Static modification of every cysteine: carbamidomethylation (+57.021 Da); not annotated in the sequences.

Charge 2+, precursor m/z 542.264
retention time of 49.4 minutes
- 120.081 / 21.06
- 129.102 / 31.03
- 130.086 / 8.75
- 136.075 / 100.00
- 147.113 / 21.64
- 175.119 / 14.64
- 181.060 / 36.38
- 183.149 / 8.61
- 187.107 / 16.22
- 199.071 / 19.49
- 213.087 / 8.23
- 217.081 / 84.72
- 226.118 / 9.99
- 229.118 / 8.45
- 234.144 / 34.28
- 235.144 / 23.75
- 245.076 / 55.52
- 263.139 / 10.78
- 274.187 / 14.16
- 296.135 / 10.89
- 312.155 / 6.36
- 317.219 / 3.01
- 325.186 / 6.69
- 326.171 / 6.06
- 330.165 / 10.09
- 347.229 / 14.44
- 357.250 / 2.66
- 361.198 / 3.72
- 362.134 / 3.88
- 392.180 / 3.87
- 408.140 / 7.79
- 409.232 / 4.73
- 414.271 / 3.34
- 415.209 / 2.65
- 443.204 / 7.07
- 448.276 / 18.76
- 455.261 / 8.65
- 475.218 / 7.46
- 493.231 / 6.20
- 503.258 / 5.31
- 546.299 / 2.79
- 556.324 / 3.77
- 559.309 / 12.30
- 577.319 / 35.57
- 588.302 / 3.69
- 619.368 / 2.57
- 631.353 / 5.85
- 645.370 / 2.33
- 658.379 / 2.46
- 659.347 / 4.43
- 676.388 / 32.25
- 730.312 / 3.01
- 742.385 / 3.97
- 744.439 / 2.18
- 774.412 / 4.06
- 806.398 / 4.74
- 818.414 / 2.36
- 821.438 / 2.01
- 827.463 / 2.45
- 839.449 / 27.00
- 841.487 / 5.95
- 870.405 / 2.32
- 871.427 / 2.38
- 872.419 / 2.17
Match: DEYVETLSK
Est. probability: 0.99
Formula: C47H74N10O19
Theoretical neutral mass: 1082.5132 Da
Intensity explained: 66%
Backbone bonds with an ion: 7 of 8
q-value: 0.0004
Neutral mass: 1082.513 Da
Stretches of unproven order: D1-E2
Peaks accounted for:
immonium Y	136.075
a(2)+	217.081
b(2)+	245.076
y(5)+	577.319
y(2)+	234.144
y(6)+	676.388
y(1)-H2O+	129.102
y(7)+	839.449
internal-YV-CO	235.144
y(1)+	147.113
y(4)+	448.276
y(3)+	347.229
y(5)-H2O+	559.309
internal-YV	263.139
internal-VET	330.165
y(1)-NH3+	130.086
internal-VE	229.118
b(3)+	408.140
internal-VET-H2O	312.155
internal-YVET	493.231
internal-EYV	392.180
y(6)-H2O+	658.379
y(7)-H2O+	821.438

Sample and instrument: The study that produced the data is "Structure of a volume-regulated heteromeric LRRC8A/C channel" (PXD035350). Organisms in this study: Homo sapiens and Mus musculus. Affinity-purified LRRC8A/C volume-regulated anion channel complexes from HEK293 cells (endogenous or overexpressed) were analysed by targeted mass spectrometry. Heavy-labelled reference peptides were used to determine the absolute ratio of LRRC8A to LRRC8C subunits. Affinity-purified complexes digested with iST kit, heavy peptides spiked in; nanoUPLC C18 column, 60 min gradient, Orbitrap Exploris 480 in PRM mode and DDA. Cleaved with trypsin. Spectrometer: Orbitrap Exploris 480.